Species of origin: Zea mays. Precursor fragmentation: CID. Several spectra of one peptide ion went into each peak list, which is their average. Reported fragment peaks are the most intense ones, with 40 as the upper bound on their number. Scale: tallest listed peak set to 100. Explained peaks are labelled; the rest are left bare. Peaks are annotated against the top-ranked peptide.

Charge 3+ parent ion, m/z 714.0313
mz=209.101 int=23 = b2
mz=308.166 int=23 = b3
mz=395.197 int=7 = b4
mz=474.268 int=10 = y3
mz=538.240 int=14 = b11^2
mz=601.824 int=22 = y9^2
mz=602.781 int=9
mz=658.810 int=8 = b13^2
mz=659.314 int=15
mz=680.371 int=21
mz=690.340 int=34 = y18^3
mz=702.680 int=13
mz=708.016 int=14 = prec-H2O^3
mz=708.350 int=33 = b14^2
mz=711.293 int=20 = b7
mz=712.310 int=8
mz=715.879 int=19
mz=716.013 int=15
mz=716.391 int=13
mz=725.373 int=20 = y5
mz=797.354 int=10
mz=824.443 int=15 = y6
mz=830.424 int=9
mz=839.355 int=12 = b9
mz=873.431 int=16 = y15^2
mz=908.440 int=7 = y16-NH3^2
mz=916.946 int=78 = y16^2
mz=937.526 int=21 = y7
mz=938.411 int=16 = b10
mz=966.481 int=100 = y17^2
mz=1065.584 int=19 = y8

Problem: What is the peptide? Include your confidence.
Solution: AHVSSNDAGVHQLVNHWLR, almost certain